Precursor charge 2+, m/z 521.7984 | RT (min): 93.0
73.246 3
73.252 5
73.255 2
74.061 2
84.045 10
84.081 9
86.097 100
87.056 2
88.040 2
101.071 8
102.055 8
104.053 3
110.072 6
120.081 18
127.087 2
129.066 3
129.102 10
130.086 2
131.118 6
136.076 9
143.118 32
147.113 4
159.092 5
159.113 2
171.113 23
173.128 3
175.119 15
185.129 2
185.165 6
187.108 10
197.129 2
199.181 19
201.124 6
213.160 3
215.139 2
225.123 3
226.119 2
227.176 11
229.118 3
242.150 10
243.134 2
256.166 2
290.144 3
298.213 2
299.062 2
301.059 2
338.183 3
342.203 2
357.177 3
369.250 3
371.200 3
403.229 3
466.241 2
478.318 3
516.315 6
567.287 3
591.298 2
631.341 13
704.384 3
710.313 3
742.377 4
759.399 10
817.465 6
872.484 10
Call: AVLQDLLDR - firm, 99%
Error: +0.4 ppm; Matched intensity: 65%; Protein: non-specific serine/threonine protein kinase (NEMVEDRAFT_v1g158852, A7RHW1); Protein positions: 282-290; Protein's organism: Nematostella vectensis
Identified fragments: 86.097 is imm(L/I) | 143.118 is a2 | 171.113 is b2 | 199.181 is int LL-CO | 175.119 is y1 | 631.341 is y5 | 227.176 is int LL | 759.399 is y6 | 872.484 is y7 | 84.045 is imm(Q-NH3) | 242.150 is int LQ | 101.071 is imm(Q) | 201.124 is int DL-CO | 185.165 is int VL-CO | 516.315 is y4 | 742.377 is y6-NH3 | 213.160 is int VL | 403.229 is y3 | 229.118 is int DL | 290.144 is y2 | 371.200 is y6-H2O++ | 357.177 is int LQD | 342.203 is int DLL | 88.040 is imm(D)

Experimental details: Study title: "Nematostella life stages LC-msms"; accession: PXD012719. The biological material was derived from Nematostella vectensis. Enzyme: trypsin. Mass spectrometer: Q Exactive. Fragmentation method: HCD.